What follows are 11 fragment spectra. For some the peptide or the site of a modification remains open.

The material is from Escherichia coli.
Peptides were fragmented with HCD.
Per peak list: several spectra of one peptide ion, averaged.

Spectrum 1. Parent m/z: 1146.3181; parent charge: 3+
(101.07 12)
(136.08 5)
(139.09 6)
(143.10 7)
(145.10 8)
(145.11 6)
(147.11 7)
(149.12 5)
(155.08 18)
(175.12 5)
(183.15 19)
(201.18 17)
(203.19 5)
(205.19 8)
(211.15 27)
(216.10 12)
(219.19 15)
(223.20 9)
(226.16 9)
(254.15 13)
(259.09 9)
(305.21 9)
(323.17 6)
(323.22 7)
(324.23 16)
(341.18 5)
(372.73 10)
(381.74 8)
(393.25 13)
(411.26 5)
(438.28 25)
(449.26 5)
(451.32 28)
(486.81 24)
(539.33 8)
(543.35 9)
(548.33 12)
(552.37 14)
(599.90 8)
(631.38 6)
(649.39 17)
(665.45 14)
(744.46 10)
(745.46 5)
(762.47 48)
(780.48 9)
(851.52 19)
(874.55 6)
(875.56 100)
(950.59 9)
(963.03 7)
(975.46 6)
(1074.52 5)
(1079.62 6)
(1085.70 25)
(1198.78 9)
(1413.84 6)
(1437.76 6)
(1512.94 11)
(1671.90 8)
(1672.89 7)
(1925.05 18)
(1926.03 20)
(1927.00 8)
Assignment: [+304.2054]-SGVTILPLLSQVPGVSFTEQEVADLTK[+304.2054] - 99%
Fragment ions:
| m/z | ion |
|---|---|
| 101.07 | Imm-Q |
| 155.08 | int(PG) |
| 183.15 | int(LP-28) |
| 211.15 | int(LP) |
| 216.10 | int(SQ) |
| 226.16 | y1^2+ |
| 254.15 | int(VPG) |
| 305.21 | intact tag |
| 324.23 | y3-18^2+ |
| 341.18 | int(PGVS) |
| 381.74 | y4-18^2+ |
| 411.26 | int(PLLS) |
| 449.26 | b2 |
| 451.32 | y1 |
| 539.33 | int(PLLSQ) |
| 548.33 | b3 |
| 552.37 | y2 |
| 631.38 | b4-18 |
| 649.39 | b4 |
| 665.45 | y3 |
| 744.46 | b5-18 |
| 745.46 | b5-18 M+1 |
| 762.47 | b5 |
| 780.48 | y4 |
| 851.52 | y5 |
| 875.56 | b6 |
| 950.59 | y6 |
| 963.03 | y15^2+ |
| 1079.62 | y7 |
| 1085.70 | b8 |
| 1198.78 | b9 |
| 1413.84 | b11 |
| 1437.76 | y10 |
| 1512.94 | b12 |
| 1671.90 | y12 |
| 1672.89 | y12 M+1 |
| 1925.05 | y15 |
| 1926.03 | y15 M+1 |
| 1927.00 | y15 M+2 |

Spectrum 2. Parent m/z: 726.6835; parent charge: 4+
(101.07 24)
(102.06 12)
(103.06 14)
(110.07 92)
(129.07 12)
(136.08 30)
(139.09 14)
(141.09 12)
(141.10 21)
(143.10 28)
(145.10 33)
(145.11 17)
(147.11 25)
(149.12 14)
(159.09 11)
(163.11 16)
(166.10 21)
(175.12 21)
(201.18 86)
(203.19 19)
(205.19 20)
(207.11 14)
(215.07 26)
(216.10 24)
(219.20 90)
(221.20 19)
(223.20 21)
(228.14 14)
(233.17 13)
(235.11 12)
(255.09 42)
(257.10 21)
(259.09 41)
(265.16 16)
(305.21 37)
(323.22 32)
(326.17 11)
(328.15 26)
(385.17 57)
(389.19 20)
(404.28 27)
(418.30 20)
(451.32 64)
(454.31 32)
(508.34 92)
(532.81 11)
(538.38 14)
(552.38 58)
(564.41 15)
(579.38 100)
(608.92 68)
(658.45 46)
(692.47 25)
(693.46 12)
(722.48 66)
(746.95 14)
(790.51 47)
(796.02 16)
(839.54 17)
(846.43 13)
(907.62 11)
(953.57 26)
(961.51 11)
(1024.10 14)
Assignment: [+304.2054]-VK[+304.2054]APVIVQFSN[+0.9840]GGASFIAGK[+304.2054] - 99%
Fragment ions:
| m/z | ion |
|---|---|
| 101.07 | Imm-Q |
| 216.10 | int(GAS) |
| 305.21 | intact tag |
| 404.28 | b1 |
| 451.32 | y1 |
| 454.31 | b3^2+ |
| 508.34 | y2 |
| 552.38 | b5^2+ |
| 579.38 | y3 |
| 608.92 | b6^2+ |
| 658.45 | b7^2+ |
| 692.47 | y4 |
| 693.46 | y4 M+1 |
| 722.48 | b8^2+ |
| 796.02 | b9^2+ |
| 839.54 | y5 |
| 907.62 | b3 |
| 1024.10 | b15-18^2+ |

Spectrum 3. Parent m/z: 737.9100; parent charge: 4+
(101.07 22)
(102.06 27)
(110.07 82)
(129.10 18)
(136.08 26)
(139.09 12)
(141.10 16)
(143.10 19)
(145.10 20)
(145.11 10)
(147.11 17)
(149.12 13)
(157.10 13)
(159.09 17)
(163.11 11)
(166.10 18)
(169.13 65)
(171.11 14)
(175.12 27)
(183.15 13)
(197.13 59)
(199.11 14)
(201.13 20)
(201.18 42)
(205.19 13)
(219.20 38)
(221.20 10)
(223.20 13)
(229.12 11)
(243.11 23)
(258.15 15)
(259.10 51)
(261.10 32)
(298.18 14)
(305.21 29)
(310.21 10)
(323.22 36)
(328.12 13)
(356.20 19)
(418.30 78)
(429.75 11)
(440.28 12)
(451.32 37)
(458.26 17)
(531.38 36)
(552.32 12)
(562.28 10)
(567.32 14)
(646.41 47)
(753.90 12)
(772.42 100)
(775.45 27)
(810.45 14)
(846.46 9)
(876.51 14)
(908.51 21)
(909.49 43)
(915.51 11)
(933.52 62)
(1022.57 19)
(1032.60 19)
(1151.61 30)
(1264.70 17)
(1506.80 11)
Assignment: [+304.2054]-LIDETGVTPVINQIELHPLMQQR - 99%
Fragment ions:
| m/z | ion |
|---|---|
| 101.07 | Imm-Q |
| 102.06 | Imm-E |
| 110.07 | Imm-H |
| 129.10 | int(GV-28) |
| 157.10 | int(GV) |
| 169.13 | int(PV-28) |
| 171.11 | int(TP-28) |
| 175.12 | y1 |
| 197.13 | int(PV) |
| 199.11 | int(TP) |
| 201.13 | int(VT) |
| 229.12 | int(ID) |
| 243.11 | int(NQ) |
| 258.15 | int(TGV) |
| 298.18 | int(VTP) |
| 305.21 | intact tag |
| 310.21 | int(PVI) |
| 356.20 | int(INQ) |
| 418.30 | b1 |
| 531.38 | b2 |
| 552.32 | int(PVINQ) |
| 562.28 | y4 |
| 646.41 | b3 |
| 753.90 | y12^2+ |
| 772.42 | y6 |
| 775.45 | b4 |
| 810.45 | y13^2+ |
| 876.51 | b5 |
| 908.51 | y15^2+ |
| 909.49 | y7 |
| 915.51 | b6-18 |
| 933.52 | b6 |
| 1022.57 | y8 |
| 1032.60 | b7 |
| 1151.61 | y9 |
| 1264.70 | y10 |
| 1506.80 | y12 |

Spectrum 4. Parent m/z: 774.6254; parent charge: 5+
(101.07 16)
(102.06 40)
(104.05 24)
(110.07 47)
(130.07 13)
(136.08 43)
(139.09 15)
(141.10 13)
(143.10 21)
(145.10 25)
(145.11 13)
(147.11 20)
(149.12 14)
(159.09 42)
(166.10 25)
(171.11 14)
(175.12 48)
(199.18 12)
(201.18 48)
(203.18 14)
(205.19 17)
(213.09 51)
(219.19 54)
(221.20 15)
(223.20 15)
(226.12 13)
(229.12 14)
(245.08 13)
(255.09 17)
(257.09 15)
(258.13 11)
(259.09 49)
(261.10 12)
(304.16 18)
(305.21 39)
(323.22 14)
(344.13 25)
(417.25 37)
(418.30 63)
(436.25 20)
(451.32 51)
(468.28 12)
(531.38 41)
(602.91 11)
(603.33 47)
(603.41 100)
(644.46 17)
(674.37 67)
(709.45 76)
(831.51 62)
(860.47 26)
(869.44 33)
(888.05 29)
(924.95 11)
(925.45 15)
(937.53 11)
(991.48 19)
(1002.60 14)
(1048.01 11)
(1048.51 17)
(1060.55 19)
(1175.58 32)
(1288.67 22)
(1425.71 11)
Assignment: [+304.2054]-LLLEK[+304.2054]PDMLLLDEPTNHLDAESVAWLER - 99%
Fragment ions:
| m/z | ion |
|---|---|
| 102.06 | Imm-E |
| 104.05 | Imm-M |
| 110.07 | Imm-H |
| 159.09 | Imm-W |
| 171.11 | int(VA) |
| 175.12 | y1 |
| 213.09 | int(PD) |
| 229.12 | int(LD) |
| 245.08 | int(DE) |
| 258.13 | int(AW) |
| 304.16 | y2 |
| 305.21 | intact tag |
| 344.13 | int(PDM) |
| 417.25 | y3 |
| 418.30 | b1 |
| 531.38 | b2 |
| 603.33 | y4 |
| 603.41 | b5^2+ |
| 644.46 | b3 |
| 674.37 | y5 |
| 709.45 | b7^2+ |
| 831.51 | b9^2+ |
| 860.47 | y7 |
| 869.44 | y15^2+ |
| 888.05 | b10^2+ |
| 924.95 | y16-18^2+ |
| 925.45 | y16-17^2+ |
| 991.48 | y17^2+ |
| 1048.01 | y18^2+ |
| 1048.51 | y18^2+ M+1 |
| 1060.55 | y9 |
| 1175.58 | y10 |
| 1288.67 | y11 |
| 1425.71 | y12 |

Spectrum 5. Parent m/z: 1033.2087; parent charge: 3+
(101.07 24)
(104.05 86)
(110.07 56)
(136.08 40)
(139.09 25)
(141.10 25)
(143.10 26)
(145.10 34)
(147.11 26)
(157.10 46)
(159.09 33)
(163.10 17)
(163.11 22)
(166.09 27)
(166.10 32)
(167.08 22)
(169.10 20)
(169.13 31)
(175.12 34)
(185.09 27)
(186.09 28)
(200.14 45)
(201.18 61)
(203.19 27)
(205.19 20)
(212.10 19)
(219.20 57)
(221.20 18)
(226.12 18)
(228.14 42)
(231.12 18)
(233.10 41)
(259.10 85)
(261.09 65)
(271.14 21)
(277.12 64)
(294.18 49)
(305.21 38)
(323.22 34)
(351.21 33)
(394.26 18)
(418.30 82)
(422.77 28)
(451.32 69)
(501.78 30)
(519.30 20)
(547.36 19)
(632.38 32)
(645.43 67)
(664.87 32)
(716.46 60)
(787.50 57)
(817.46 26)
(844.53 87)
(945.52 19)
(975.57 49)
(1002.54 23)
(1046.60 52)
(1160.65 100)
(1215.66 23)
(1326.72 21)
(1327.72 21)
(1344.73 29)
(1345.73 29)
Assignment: [+304.2054]-LQVAAGMANPSPPVGPALGQQGVNIMEF - 90%
Fragment ions:
| m/z | ion |
|---|---|
| 101.07 | Imm-Q |
| 104.05 | Imm-M |
| 166.09 | y1 |
| 226.12 | int(GPA) |
| 271.14 | int(GVN) |
| 277.12 | y2-18 |
| 294.18 | int(PPV) |
| 305.21 | intact tag |
| 351.21 | int(PPVG) |
| 418.30 | b1 |
| 519.30 | int(PPVGPA) |
| 645.43 | b3 |
| 716.46 | b4 |
| 787.50 | b5 |
| 844.53 | b6 |
| 975.57 | b7 |
| 1046.60 | b8 |
| 1160.65 | b9 |
| 1326.72 | b11-18 |
| 1327.72 | b11-17 |
| 1344.73 | b11 |
| 1345.73 | b11 M+1 |

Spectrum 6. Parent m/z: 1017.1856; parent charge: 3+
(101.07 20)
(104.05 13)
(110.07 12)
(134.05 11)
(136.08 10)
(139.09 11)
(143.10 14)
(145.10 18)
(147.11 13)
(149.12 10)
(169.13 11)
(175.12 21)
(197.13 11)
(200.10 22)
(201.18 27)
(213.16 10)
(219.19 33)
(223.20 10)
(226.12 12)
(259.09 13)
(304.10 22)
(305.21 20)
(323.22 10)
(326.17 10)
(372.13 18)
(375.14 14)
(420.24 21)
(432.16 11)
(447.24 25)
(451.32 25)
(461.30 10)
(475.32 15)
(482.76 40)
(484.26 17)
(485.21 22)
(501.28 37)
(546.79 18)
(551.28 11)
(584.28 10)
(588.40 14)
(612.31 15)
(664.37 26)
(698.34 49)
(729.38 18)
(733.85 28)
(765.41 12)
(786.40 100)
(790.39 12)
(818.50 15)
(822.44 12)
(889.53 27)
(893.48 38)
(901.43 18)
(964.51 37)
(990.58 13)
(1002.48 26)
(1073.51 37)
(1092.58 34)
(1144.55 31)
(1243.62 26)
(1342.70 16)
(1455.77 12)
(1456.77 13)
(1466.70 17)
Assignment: [+304.2054]-NM[+15.9949]ITGAAQMDGAILVVAATDGPMPQTR - 65%; else [+304.2054]-NMITGAAQM[+15.9949]DGAILVVAATDGPMPQTR - 25%
These differ only in where the modification sits.
Fragment ions for the leading candidate:
| m/z | ion |
|---|---|
| 101.07 | Imm-Q |
| 104.05 | Imm-M |
| 175.12 | y1 |
| 200.10 | int(GAA) |
| 304.10 | int(MDG) |
| 305.21 | intact tag |
| 375.14 | int(QMD) |
| 432.16 | int(QMDG) |
| 484.26 | y4-17 |
| 501.28 | y4 |
| 729.38 | y6 |
| 786.40 | y7 |
| 901.43 | y8 |
| 1002.48 | y9 |
| 1073.51 | y10 |
| 1144.55 | y11 |
| 1243.62 | y12 |
| 1342.70 | y13 |
| 1455.77 | y14 |
| 1456.77 | y14 M+1 |

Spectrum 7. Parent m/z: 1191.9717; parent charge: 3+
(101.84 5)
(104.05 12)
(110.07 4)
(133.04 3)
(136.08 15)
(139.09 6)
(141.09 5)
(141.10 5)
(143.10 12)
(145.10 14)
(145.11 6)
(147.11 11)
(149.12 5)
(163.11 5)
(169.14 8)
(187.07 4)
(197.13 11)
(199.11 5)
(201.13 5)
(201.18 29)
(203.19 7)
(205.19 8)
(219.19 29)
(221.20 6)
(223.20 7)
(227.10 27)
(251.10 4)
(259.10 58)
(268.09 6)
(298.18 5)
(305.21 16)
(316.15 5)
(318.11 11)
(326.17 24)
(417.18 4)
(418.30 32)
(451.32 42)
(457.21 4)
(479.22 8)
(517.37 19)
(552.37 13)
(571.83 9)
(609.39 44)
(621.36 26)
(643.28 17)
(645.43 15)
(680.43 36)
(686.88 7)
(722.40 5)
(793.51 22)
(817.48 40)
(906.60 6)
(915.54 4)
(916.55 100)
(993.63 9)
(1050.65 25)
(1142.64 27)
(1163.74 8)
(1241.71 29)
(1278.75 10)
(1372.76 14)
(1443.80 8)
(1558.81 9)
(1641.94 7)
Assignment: [+304.2054]-IVQGDVPEVMADC[+57.0215]TIYSLDIGSLLAGTK[+304.2054] - 99%
Fragment ions:
| m/z | ion |
|---|---|
| 104.05 | Imm-M |
| 133.04 | Imm-C(cam) |
| 136.08 | Imm-Y |
| 169.14 | int(VP-28) |
| 187.07 | int(AD) |
| 197.13 | int(VP) |
| 199.11 | int(PE-28) |
| 201.13 | int(SL) |
| 227.10 | int(PE) |
| 251.10 | int(YS) |
| 305.21 | intact tag |
| 316.15 | int(SLD) |
| 318.11 | int(MAD) |
| 326.17 | int(VPE) |
| 417.18 | int(VMAD) |
| 418.30 | b1 |
| 451.32 | y1 |
| 457.21 | int(PEVM) |
| 479.22 | int(YSLD) |
| 517.37 | b2 |
| 552.37 | y2 |
| 609.39 | y3 |
| 643.28 | int(PEVMAD) |
| 645.43 | b3 |
| 680.43 | y4 |
| 793.51 | y5 |
| 817.48 | b5 |
| 906.60 | y6 |
| 916.55 | b6 |
| 993.63 | y7 |
| 1050.65 | y8 |
| 1142.64 | b8 |
| 1163.74 | y9 |
| 1241.71 | b9 |
| 1278.75 | y10 |
| 1372.76 | b10 |
| 1443.80 | b11 |
| 1558.81 | b12 |
| 1641.94 | y13 |

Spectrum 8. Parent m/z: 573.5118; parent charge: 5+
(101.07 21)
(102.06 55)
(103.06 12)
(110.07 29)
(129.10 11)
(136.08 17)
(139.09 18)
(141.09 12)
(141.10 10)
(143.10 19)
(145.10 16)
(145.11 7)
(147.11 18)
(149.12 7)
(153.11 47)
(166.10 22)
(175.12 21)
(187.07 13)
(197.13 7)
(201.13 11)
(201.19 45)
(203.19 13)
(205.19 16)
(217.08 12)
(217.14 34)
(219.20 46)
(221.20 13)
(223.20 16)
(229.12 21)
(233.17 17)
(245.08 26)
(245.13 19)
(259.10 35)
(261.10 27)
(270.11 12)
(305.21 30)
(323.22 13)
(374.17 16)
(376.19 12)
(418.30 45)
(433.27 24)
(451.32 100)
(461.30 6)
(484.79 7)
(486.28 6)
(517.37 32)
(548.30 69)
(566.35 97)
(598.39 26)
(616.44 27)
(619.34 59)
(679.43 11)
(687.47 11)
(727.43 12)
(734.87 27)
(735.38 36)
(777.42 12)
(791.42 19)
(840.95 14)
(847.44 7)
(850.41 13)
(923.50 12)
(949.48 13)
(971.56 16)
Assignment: [+304.2054]-QDAIDAVEQHGIVFIDEIDK[+304.2054] - 99%
Fragment ions:
| m/z | ion |
|---|---|
| 101.07 | Imm-Q |
| 102.06 | Imm-E |
| 110.07 | Imm-H |
| 305.21 | intact tag |
| 376.19 | int(FID) |
| 433.27 | b1 |
| 451.32 | y1 |
| 548.30 | b2 |
| 566.35 | y2 |
| 619.34 | b3 |
| 679.43 | y3 |
| 734.87 | b11^2+ |
| 735.38 | b11^2+ M+1 |
| 791.42 | b12^2+ |
| 840.95 | b13^2+ |
| 847.44 | b5 |
| 923.50 | y5 |

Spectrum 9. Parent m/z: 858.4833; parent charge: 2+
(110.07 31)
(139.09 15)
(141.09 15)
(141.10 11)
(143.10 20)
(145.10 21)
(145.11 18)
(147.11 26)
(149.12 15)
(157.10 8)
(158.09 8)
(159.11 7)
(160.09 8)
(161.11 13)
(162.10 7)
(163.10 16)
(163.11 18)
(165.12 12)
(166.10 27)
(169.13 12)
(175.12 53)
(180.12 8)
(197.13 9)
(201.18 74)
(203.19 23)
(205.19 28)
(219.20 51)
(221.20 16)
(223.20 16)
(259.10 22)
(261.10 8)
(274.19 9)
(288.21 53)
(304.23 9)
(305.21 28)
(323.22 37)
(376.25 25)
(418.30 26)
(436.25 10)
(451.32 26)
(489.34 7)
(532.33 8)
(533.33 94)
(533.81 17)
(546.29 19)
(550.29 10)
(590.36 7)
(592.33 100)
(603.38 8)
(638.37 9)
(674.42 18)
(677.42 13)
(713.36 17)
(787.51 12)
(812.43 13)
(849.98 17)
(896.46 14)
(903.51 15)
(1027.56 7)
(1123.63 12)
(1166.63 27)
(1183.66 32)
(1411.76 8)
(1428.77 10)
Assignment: [+304.2054]-LDPVIGRDEEIR - 90%
Fragment ions:
| m/z | ion |
|---|---|
| 158.09 | y1-17 |
| 175.12 | y1 |
| 288.21 | y2 |
| 305.21 | intact tag |
| 418.30 | b1 |
| 533.33 | b2 |
| 546.29 | y4 |
| 592.33 | y10^2+ |
| 638.37 | int(PVIGRD) |
| 849.98 | precursor-17^2+ |
| 1166.63 | y10-17 |
| 1183.66 | y10 |
| 1411.76 | b10-17 |
| 1428.77 | b10 |

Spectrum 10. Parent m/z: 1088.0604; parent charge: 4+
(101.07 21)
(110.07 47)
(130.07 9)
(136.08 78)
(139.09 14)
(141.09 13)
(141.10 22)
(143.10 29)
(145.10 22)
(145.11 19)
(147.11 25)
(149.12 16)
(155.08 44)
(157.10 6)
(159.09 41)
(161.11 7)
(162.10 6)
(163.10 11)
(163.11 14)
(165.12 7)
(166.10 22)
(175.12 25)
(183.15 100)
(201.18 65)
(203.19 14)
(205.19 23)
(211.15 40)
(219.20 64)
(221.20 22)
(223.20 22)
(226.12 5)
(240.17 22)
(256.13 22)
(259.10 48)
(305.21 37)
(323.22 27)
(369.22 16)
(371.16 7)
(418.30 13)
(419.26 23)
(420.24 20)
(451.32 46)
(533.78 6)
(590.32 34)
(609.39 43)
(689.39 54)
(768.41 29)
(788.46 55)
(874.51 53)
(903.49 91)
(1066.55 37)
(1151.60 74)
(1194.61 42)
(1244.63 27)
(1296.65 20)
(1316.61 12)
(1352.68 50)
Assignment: [+304.2054]-NGNVVDYQTGPIIWGEPGTN[+0.9840]GQHAFYQLIHQGTK[+304.2054] - 90%
Fragment ions:
| m/z | ion |
|---|---|
| 101.07 | Imm-Q |
| 110.07 | Imm-H |
| 136.08 | Imm-Y |
| 155.08 | int(GP) |
| 159.09 | Imm-W |
| 183.15 | int(PI-28) |
| 211.15 | int(PI) |
| 256.13 | int(TGP) |
| 305.21 | intact tag |
| 369.22 | int(TGPI) |
| 371.16 | int(PGTN[+0.9840]) |
| 419.26 | b1 |
| 451.32 | y1 |
| 590.32 | b3 |
| 609.39 | y3 |
| 689.39 | b4 |
| 788.46 | b5 |
| 874.51 | y5 |
| 903.49 | b6 |
| 1066.55 | b7 |
| 1151.60 | y18^2+ |
| 1194.61 | b8 |
| 1244.63 | y20^2+ |
| 1352.68 | b10 |

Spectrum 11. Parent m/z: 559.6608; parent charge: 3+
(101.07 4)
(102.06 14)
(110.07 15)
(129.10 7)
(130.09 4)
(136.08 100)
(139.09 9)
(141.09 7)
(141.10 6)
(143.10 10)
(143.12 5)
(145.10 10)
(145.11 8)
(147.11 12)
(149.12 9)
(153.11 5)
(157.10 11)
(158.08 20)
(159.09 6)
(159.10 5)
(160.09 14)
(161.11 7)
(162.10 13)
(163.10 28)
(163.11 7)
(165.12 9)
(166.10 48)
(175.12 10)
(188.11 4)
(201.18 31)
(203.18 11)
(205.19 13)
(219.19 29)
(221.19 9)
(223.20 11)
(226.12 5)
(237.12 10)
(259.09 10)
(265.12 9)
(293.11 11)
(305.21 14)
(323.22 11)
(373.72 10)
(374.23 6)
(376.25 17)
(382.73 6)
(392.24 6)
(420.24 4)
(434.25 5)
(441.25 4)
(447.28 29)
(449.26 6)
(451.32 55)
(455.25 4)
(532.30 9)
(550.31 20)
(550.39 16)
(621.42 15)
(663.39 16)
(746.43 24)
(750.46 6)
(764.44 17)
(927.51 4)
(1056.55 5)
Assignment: [+304.2054]-SGTLTYEAVK[+304.2054] - 99%
Fragment ions:
| m/z | ion |
|---|---|
| 102.06 | Imm-E |
| 136.08 | Imm-Y |
| 305.21 | intact tag |
| 392.24 | b1 |
| 449.26 | b2 |
| 451.32 | y1 |
| 532.30 | b3-18 |
| 550.31 | b3 |
| 550.39 | y2 |
| 621.42 | y3 |
| 663.39 | b4 |
| 746.43 | b5-18 |
| 750.46 | y4 |
| 764.44 | b5 |
| 927.51 | b6 |
| 1056.55 | b7 |